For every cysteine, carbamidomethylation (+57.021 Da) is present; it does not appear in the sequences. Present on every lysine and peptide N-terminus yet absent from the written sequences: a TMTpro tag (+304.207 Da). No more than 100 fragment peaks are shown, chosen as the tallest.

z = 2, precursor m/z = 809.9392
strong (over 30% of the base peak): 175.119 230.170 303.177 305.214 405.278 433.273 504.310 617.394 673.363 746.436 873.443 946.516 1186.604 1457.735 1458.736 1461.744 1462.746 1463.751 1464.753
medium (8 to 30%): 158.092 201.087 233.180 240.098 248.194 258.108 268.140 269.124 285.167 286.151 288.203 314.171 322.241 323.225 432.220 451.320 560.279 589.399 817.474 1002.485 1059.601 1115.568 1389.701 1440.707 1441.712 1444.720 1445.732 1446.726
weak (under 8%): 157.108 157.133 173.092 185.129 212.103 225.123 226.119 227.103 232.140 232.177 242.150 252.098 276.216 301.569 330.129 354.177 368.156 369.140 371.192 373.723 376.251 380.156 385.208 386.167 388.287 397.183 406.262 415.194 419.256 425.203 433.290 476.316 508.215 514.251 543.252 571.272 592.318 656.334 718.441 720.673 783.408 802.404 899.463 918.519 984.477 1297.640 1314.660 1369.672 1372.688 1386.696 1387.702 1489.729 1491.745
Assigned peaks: 175.119 y1 +R | 303.177 y2 +Q | 432.220 y3 +E | 560.279 y4 +Q | 673.363 y5 +L | 802.404 y6 +E | 873.443 y7 +A | 1002.485 y8 +E | 1115.568 y9 +L | 1186.604 y10 +A | 433.273 b1 +Q | 504.310 b2 +A | 617.394 b3 +L | 746.436 b4 +E | 817.474 b5 +A | 946.516 b6 +E | 1059.601 b7 +L | 157.108 y1-H2O | 158.092 y1-NH3 | 285.167 y2-H2O | 286.151 y2-NH3 | 415.194 y3-NH3 | 543.252 y4-NH3 | 656.334 y5-NH3 | 984.477 y8-H2O | 405.278 a1 | 476.316 a2 | 589.399 a3 | 718.441 a4 | 918.519 a6 | 157.133 int. AL-CO | 173.092 int. EA-CO | 185.129 int. AL | 201.087 int. EA | 240.098 int. QE-H2O | 242.150 int. LQ | 258.108 int. QE | 314.171 int. ALE | 330.129 int. EAE | 368.156 int. QEQ-H2O | 371.192 int. ELQ | 385.208 int. ALEA | 386.167 int. QEQ | 305.214 tag ion
Best hit: QALEAELQEQR
Match confidence: confident
Modified residues: only the fixed ones | Chemical formula: C62[13C]7H116N18[15N]2O24 | Calculated mass: 1617.8647 Da | Error: -0.5 ppm | Explained intensity: 55% | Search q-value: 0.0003 | Protein: Golgin subfamily A member 4 (Golga4, Q5U4E6) | Location: 765-775 | Protein's organism: Rattus norvegicus | Neutral mass: 1617.864 Da

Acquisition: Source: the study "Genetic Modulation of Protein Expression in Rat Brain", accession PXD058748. The sample is from Rattus norvegicus. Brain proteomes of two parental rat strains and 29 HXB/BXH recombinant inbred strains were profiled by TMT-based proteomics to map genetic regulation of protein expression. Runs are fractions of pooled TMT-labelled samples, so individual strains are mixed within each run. Recorded for this sample: material: whole brain. Protein digestion was performed with trypsin. Fragment spectra were generated by HCD and measured on Orbitrap Fusion.